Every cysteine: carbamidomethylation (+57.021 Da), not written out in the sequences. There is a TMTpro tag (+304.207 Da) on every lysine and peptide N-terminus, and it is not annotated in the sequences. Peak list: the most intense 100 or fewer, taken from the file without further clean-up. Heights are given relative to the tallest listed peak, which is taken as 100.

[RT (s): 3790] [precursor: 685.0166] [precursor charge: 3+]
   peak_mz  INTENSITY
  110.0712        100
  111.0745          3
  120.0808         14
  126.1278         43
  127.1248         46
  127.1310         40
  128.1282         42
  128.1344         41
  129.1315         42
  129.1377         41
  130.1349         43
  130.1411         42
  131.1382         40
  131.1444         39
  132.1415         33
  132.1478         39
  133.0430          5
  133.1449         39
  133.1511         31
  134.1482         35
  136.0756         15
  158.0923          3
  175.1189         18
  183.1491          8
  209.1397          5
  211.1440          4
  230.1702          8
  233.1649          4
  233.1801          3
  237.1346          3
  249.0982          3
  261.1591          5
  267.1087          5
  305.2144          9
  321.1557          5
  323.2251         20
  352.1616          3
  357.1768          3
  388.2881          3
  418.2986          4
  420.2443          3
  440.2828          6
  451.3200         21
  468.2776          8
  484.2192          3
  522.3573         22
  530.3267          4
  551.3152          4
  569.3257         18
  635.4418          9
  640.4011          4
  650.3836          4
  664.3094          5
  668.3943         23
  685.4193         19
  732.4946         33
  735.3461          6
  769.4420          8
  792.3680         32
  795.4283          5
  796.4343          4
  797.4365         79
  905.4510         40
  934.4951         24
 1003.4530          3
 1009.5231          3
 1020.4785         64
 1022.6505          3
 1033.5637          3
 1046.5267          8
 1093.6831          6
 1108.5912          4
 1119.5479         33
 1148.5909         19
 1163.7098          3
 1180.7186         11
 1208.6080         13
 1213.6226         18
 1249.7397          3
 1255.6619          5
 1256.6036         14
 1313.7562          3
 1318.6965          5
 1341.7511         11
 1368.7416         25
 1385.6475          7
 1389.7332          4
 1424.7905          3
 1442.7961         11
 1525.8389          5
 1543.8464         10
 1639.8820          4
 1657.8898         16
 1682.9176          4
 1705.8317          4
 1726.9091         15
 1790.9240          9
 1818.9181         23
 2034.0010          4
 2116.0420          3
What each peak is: 110.0712 = imm. H, 797.4365 = b4, 1020.4785 = y8, 127.1248 = reporter, 126.1278 = reporter, 130.1349 = reporter, 129.1315 = reporter, 130.1411 = reporter, 128.1282 = reporter, 128.1344 = reporter, 129.1377 = reporter, 131.1382 = reporter, 127.1310 = reporter, 905.4510 = y7, 133.1449 = reporter, 131.1444 = reporter, 132.1478 = reporter, 134.1482 = reporter, 132.1415 = reporter, 1119.5479 = y9, 792.3680 = y6, 133.1511 = reporter, 934.4951 = b5, 668.3943 = b3, 1148.5909 = b7, 175.1189 = y1, 569.3257 = b2, 136.0756 = imm. Y, 1256.6036 = y10, 305.2144 = cleaved tag, 769.4420 = a4, 468.2776 = b1, 1385.6475 = y11, 735.3461 = y5, 440.2828 = a1, 1318.6965 = b9, 209.1397 = internal HV-28, 267.1087 = internal EH, 664.3094 = y4, 321.1557 = y2-17, 551.3152 = b2-18, 640.4011 = a3, 1389.7332 = b10, 650.3836 = b3-18, 1003.4530 = y8-17, 352.1616 = internal HVD, 1033.5637 = b6, 158.0923 = y1-17, 484.2192 = y3-17, 249.0982 = internal EH-18, 237.1346 = internal HV, 111.0745 = imm. H isotope, 357.1768 = internal DLGA
Candidate peptides:
1. YTVEHVDLGAYYYR (firm)
PTMs: only the fixed ones
Chemical formula: C90[13C]7H138N20[15N]2O27
Share of listed intensity explained: 74%
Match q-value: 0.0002
Neutral mass: 2052.028 Da

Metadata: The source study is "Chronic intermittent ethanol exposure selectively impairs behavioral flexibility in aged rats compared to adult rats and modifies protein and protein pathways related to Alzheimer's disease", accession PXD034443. The sample was taken from Rattus norvegicus. The sample: material: hippocampus; time: young adult (8 weeks old at start); tmt mix: ethanol gavage and water gavage rats; fraction: 24. Enzymatic digestion was performed using trypsin. Spectra were acquired on Q Exactive HF.